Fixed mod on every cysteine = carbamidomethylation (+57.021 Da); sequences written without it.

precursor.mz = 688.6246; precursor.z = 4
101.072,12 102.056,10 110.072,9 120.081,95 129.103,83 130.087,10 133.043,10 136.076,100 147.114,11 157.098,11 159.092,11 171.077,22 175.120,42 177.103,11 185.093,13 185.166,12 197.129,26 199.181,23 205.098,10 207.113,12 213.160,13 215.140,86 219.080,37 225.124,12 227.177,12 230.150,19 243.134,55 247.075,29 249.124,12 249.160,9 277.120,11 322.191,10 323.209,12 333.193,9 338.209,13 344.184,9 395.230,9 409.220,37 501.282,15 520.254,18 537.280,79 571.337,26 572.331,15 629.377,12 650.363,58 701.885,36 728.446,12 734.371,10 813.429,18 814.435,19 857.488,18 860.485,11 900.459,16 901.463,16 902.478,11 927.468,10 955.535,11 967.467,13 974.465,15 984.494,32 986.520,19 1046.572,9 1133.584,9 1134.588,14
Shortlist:
  EILETKPPKLPSSTFVGNYLQSFR - strong
Calculated mass: 2750.4643 Da | Precursor error: +1.8 ppm | Bonds covered: 9 of 23 | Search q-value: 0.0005
Identified fragments:
  175.120 y1
  322.191 y2
  409.220 y3
  537.280 y4
  650.363 y5
  813.429 y6
  927.468 y7
  984.494 y8
  243.134 b2
  520.254 y4-NH3
  967.467 y8-NH3
  225.124 b2-H2O
  338.209 b3-H2O
  102.056 a1
  215.140 a2
  129.103 int VG-CO
  157.098 int VG
  185.093 int PS
  199.181 int IL-CO
  227.177 int IL
  230.150 int TK
  249.124 int TF
  323.209 int KPP
  344.184 int LET
  101.072 Q immonium
  120.081 F immonium
  136.076 Y immonium
  814.435 y6 iso1

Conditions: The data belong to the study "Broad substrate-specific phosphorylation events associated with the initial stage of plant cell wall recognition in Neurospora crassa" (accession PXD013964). organism=Neurospora crassa. Sample details: strain: FGSC 2489; genotype: wild type; medium: Vogel's salts, pre-grown on 2% sucrose; treatment: D-xylose; dose: 2 mM; time: 2 minute. Digestion was done with trypsin. Spectra were acquired on Q Exactive.